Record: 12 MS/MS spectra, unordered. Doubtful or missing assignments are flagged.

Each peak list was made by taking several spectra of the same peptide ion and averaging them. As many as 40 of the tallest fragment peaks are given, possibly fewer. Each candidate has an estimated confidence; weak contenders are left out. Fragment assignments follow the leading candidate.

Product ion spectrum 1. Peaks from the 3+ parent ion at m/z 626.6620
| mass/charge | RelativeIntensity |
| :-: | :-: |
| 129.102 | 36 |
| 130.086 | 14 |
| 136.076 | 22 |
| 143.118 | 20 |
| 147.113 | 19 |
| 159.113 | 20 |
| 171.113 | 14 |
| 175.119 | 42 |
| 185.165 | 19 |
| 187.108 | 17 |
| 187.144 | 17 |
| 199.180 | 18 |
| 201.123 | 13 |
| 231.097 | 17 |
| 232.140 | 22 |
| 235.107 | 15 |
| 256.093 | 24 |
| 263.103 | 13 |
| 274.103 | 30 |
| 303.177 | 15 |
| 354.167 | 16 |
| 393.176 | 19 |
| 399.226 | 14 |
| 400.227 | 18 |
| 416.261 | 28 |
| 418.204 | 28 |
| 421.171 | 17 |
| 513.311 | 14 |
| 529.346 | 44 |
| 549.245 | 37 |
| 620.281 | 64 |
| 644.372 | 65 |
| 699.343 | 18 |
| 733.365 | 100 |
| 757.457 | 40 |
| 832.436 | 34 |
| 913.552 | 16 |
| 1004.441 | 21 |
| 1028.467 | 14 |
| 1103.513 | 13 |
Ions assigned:
y1 +R	175.119
y2 +Q	303.177
y3 +I	416.261
y4 +I	529.346
y5 +D	644.372
y6 +L	757.457
y8 +GV	913.552
b3-18	354.167
b9-18	1004.441
b10-18	1103.513
a2	231.097
int(EGVL)	399.226
Candidate sequences:
* EELAQHQEGVLDIIQR (fairly high)

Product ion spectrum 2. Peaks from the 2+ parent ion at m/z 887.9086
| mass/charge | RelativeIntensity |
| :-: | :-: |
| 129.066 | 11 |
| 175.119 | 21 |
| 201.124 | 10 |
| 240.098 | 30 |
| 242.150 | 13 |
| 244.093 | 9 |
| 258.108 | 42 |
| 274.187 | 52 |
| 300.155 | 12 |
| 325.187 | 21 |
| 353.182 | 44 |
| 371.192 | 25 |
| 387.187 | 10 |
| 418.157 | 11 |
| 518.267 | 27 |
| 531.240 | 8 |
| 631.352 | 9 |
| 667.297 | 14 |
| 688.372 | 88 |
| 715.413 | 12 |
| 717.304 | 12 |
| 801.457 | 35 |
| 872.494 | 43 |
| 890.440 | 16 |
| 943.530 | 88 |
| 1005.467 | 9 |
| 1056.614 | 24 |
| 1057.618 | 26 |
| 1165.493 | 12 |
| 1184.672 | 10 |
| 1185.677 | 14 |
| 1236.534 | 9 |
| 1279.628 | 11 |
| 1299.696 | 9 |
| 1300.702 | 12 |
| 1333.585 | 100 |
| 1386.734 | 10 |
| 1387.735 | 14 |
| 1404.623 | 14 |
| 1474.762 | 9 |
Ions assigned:
y1 +R	175.119
y2 +V	274.187
y8	890.440
y9 +D	1005.467
y10 +C[Carbamidomethyl]	1165.493
y11 +A	1236.534
y12 +P	1333.585
y12(2+)	667.297
y13 +A	1404.623
b2 +EQ	258.108
b3 +L	371.192
b2-18	240.098
b3-18	353.182
int(QL)	242.150
Candidate sequences:
* EQLAPAC[Carbamidomethyl]DAEMVADVR (high)

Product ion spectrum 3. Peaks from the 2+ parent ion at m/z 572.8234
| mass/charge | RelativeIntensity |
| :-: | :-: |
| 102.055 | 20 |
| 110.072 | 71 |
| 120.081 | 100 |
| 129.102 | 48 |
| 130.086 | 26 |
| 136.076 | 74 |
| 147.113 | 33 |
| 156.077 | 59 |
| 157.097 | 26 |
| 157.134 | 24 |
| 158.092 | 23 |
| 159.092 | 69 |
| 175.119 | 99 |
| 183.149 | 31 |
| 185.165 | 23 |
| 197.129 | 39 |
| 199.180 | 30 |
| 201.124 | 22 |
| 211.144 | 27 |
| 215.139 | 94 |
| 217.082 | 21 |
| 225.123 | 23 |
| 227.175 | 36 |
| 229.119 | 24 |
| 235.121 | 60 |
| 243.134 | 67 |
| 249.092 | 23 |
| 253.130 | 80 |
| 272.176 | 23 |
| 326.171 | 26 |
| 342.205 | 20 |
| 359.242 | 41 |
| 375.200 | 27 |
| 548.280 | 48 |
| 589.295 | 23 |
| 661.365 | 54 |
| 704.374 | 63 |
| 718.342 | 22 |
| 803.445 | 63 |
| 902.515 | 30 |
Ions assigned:
y1 +R	175.119
y3 +AL	359.242
y6 +MVD	704.374
y7 +V	803.445
y8 +V	902.515
b2 +EL	243.134
b3 +V	342.205
y1-17	158.092
b2-18	225.123
a1	102.055
a2	215.139
Candidate sequences:
* ELVVMVDALR (high)

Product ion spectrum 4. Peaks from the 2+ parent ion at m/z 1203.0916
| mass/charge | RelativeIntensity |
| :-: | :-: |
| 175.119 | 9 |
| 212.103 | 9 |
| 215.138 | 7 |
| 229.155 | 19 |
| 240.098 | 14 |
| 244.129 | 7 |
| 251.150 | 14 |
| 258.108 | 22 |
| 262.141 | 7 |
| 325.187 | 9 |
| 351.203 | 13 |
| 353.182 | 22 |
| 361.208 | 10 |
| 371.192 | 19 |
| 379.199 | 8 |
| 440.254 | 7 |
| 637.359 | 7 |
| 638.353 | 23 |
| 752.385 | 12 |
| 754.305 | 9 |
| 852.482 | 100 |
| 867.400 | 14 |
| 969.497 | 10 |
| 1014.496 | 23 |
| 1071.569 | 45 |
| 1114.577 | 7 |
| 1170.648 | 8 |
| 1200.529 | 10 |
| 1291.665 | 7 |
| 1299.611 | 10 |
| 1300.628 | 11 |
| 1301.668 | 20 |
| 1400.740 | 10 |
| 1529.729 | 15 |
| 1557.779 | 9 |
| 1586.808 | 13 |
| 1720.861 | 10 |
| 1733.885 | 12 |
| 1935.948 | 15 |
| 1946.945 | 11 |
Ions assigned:
y2 +DK	262.141
y3 +V	361.208
y5 +YI	637.359
y6 +D	752.385
y8 +YV	1014.496
y13	1557.779
y14 +Y	1720.861
y16 +NT	1935.948
b2 +EQ	258.108
b3 +L	371.192
y2-18	244.129
b2-18	240.098
b3-18	353.182
Candidate sequences:
* EQLVNTYDN[Deamidated]TLVYVDYIVDK (fairly high)

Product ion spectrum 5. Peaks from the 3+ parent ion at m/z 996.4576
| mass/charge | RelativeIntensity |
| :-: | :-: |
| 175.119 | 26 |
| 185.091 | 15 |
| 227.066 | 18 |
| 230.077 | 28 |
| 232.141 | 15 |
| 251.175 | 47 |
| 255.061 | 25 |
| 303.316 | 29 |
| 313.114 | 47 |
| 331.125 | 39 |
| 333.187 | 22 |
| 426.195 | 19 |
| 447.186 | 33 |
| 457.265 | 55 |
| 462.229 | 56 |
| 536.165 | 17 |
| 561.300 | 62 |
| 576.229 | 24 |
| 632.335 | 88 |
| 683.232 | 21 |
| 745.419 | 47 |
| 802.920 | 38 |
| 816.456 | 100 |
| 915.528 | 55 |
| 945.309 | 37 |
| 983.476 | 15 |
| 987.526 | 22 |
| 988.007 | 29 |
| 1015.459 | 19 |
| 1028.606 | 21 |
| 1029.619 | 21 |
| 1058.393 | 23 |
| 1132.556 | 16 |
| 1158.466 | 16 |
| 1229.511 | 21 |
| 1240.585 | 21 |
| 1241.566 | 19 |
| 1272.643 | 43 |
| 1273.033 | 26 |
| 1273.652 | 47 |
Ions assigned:
y1 +R	175.119
y17(2+)	1015.459
b2 +DN	230.077
b3 +T	331.125
y7-18(2+)	447.186
y17-64(2+)	983.476
b3-18	313.114
b4-18	426.195
Candidate sequences:
* DNTISEGQIAALAM[Oxidation]TIFFHDM[Oxidation]TM[Oxidation]PER (low)

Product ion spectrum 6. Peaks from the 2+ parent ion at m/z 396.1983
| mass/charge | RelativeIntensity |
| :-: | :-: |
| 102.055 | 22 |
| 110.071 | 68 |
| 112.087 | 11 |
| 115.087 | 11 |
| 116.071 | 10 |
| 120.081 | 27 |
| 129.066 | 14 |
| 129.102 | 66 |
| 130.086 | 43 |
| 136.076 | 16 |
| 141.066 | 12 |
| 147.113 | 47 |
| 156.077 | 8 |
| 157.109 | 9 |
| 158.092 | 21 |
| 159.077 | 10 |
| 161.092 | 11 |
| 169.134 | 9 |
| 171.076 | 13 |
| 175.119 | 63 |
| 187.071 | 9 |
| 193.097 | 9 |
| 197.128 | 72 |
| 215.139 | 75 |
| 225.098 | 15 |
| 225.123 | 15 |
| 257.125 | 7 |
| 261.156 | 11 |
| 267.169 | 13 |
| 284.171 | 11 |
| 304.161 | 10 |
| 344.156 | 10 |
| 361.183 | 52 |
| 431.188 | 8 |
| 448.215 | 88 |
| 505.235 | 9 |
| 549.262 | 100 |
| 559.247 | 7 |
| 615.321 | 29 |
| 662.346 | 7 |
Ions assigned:
y1 +R	175.119
y2 +E	304.161
y3 +G	361.183
y4 +S	448.215
y5 +T	549.262
y6 +L	662.346
y1-18	157.109
y1-17	158.092
y3-17	344.156
y4-17	431.188
b2-18	225.123
a1	102.055
a2	215.139
int(GE-28)	159.077
int(GE)	187.071
immonium R-17	112.087
Candidate sequences:
* ELTSGER (high)

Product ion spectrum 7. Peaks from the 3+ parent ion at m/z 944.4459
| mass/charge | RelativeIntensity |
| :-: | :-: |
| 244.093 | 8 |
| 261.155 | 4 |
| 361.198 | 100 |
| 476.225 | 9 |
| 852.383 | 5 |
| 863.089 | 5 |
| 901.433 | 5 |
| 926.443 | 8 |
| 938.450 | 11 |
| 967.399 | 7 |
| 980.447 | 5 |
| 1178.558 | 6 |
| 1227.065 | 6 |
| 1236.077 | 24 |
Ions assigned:
y2 +WR	361.198
y3 +D	476.225
y7	980.447
y21(3+)	863.089
y22(3+) +D	901.433
b16(2+)	926.443
b20(2+)	1178.558
b21(2+) +D	1236.077
b21-18(2+)	1227.065
prec-18(3+)	938.450
int(FL)	261.155
Candidate sequences:
* EDRGTEITLHLREGEDEFLDDWR (low)

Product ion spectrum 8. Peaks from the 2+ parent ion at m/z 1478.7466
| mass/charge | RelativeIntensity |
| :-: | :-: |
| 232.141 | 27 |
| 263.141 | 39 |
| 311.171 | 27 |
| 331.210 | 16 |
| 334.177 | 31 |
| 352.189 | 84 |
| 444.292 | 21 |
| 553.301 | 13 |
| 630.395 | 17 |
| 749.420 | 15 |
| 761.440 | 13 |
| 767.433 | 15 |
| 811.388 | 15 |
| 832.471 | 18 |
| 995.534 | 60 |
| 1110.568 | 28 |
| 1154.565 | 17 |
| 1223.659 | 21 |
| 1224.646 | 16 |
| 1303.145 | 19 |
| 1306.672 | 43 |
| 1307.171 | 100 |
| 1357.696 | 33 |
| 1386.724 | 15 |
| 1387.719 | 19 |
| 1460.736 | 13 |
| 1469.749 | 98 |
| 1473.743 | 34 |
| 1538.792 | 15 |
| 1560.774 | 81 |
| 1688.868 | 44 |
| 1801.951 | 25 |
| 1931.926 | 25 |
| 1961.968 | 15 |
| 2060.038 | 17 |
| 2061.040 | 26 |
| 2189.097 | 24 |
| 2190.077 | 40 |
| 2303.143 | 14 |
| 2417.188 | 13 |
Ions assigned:
y2 +GR	232.141
y3 +V	331.210
y4 +I	444.292
y6 +SV	630.395
y7 +M	761.440
y8 +A	832.471
y9 +Y	995.534
y10 +D	1110.568
y11 +L	1223.659
y12 +Y	1386.724
y13 +S	1473.743
y14 +S	1560.774
y15 +K	1688.868
y16 +L	1801.951
y18 +EE	2060.038
y19 +E	2189.097
y21 +N[Deamidated]I	2417.188
y23(2+) +PV	1307.171
y24(2+) +T	1357.696
b17	1961.968
prec-18(2+)	1469.749
y11 iso1	1224.646
y12 iso1	1387.719
y18 iso1	2061.040
y19 iso1	2190.077
Candidate sequences:
* EITPVN[Deamidated]IEEELKSSYLDYAMSVIVGR (high)

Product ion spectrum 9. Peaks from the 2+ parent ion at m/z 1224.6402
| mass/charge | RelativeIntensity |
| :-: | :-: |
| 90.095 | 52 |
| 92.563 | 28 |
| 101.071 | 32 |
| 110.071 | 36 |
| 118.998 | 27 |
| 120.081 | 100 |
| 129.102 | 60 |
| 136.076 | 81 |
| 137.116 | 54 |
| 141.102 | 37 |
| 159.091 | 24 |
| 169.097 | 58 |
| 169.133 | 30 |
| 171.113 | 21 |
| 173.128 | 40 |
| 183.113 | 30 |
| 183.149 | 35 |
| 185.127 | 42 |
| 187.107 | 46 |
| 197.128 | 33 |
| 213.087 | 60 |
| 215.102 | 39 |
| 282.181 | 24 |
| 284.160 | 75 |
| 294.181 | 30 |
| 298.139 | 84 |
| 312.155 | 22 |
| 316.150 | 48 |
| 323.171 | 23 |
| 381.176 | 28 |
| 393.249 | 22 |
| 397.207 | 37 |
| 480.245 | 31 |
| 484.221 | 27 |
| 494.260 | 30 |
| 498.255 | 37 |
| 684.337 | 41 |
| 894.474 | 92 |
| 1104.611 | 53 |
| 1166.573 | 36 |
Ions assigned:
y4	484.221
y6 +TV	684.337
y8 +PL	894.474
y10 +PI	1104.611
b2 +DV	215.102
b3 +T	316.150
y1-18	129.102
b3-18	298.139
b4-18	397.207
b5-18	498.255
a2	187.107
int(SVP)	284.160
immonium Y	136.076
Candidate sequences:
* DVTVTLPDYPGSVPIPLTVYCAK (fairly high)

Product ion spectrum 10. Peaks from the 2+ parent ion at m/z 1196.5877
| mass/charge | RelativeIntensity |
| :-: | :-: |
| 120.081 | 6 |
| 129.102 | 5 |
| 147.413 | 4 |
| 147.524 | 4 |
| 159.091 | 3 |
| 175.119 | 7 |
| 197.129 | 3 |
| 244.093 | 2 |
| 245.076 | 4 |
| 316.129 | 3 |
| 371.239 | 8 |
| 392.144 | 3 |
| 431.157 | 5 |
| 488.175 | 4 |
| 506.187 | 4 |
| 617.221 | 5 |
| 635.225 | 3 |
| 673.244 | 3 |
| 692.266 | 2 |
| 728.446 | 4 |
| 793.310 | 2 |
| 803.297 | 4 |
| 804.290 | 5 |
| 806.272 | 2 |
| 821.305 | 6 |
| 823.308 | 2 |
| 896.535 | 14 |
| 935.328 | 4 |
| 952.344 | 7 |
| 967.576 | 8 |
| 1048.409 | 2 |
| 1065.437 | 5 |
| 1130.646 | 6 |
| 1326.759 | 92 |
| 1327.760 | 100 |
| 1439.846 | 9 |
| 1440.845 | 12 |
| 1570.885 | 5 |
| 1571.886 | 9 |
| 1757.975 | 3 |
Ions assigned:
y1 +R	175.119
y3 +PV	371.239
y6 +PFI	728.446
y8 +PA	896.535
y9 +A	967.576
y10 +Y	1130.646
y12 +PV	1326.759
y13 +I	1439.846
y14 +M	1570.885
b2 +EN[Deamidated]	245.076
b3 +F	392.144
b6-18	804.290
b7-18	935.328
b8-18	1048.409
int(PV)	197.129
int(EW)	316.129
int(DEW)	431.157
immonium F	120.081
immonium W	159.091
y12 iso1	1327.760
y13 iso1	1440.845
y14 iso1	1571.886
Candidate sequences:
* EN[Deamidated]FDEWMIPVYAPAPFIPVR (high)

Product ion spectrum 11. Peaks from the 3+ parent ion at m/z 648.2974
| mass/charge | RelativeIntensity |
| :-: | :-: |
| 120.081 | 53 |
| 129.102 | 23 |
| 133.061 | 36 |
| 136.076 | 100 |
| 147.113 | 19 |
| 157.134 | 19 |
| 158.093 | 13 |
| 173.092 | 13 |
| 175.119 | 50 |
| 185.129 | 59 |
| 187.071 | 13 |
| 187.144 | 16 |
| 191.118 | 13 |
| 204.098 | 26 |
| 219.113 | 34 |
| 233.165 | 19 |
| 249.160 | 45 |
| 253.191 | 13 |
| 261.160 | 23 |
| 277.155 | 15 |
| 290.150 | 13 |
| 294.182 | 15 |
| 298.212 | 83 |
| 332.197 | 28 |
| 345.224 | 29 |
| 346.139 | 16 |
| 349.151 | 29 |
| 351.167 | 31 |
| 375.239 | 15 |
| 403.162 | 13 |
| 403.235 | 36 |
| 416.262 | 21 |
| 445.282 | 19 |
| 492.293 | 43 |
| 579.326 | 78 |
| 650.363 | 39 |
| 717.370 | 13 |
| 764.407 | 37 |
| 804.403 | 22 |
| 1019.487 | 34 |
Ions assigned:
y1 +R	175.119
y3 +AV	345.224
y4 +F	492.293
y5 +S	579.326
y6 +A	650.363
y7 +N	764.407
y1-17	158.093
b3-18	346.139
b4-18	403.162
a2	173.092
int(YGQ)	349.151
immonium F	120.081
immonium Y	136.076
Candidate sequences:
* EAYGQLSADDENASFAVR (fairly high)

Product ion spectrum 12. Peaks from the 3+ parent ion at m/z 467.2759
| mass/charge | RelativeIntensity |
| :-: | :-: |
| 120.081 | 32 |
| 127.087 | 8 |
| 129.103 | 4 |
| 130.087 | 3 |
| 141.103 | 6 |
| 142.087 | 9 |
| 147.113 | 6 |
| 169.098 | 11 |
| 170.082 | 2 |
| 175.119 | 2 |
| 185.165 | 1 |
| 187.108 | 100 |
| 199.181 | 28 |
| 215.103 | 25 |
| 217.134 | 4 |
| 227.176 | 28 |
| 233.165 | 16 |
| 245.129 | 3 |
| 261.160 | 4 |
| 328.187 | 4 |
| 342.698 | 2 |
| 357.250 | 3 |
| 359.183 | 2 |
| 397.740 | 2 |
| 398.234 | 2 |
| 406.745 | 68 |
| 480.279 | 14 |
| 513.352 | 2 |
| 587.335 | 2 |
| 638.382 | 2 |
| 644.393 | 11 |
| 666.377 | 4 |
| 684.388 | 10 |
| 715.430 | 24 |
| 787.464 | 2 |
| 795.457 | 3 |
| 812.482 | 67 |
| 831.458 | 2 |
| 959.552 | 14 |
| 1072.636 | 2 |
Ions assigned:
y1 +K	147.113
y3 +PL	357.250
y4 +R	513.352
y5 +M	644.393
y6 +A	715.430
y7 +P	812.482
y7(2+)	406.745
y8 +F	959.552
y8(2+)	480.279
y9 +L	1072.636
b2 +DV	215.103
b3 +I	328.187
y1-18	129.103
y1-17	130.087
y7-17	795.457
y7-17(2+)	398.234
a2	187.108
int(PA-28)	141.103
int(PA)	169.098
int(IL-28)	199.181
int(FP-28)	217.134
int(IL)	227.176
int(LF-28)	233.165
int(FP)	245.129
int(LF)	261.160
int(AMR)	359.183
int(PAMRPL)	666.377
immonium F	120.081
Candidate sequences:
* DVILFPAMRPLK (high)

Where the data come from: Sample origin: Escherichia coli. Peptides were fragmented with HCD.